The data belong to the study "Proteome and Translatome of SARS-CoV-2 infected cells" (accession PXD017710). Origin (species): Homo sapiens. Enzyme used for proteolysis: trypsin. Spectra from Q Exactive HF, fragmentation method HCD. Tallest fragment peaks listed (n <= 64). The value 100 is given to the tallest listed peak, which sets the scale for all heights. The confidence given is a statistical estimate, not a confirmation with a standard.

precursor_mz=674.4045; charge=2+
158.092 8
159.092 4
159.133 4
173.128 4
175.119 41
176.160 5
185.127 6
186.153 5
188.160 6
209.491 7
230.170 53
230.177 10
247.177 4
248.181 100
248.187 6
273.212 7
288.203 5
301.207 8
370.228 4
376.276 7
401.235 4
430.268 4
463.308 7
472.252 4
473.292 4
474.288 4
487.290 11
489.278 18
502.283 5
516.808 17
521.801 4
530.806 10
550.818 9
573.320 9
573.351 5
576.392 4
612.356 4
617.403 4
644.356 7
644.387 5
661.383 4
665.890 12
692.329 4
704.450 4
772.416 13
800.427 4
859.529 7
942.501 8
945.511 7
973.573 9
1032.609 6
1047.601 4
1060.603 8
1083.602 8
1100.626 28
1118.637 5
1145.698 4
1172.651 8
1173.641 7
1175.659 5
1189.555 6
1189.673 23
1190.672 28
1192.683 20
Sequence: [+229.1629]-GNTAAQLSK[+229.1629]
Confidence: 90%
Close rivals: none found
PTMs: a TMT 6/10/11-plex tag on the N-terminus and a TMT 6/10/11-plex tag on K9; Formula: C52[13C]8H104N14[15N]2O18; Cleavages seen: 7 of 8; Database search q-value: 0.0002; Protein: Leukocyte elastase inhibitor (SERPINB1, P30740); Position in protein: 48-56; Observed mass: 1346.794 Da; Stretches of unproven order: G1-N2
Interpreted peaks: y(1) at 376.276; y(2) at 463.308; y(3) at 576.392; y(4) at 704.450; y(7)²⁺ at 474.288; b(2) at 401.235; b(3) at 502.283; b(4) at 573.320; b(5) at 644.356; b(6) at 772.416; parent-NH3²⁺ at 665.890; intact tag at 230.170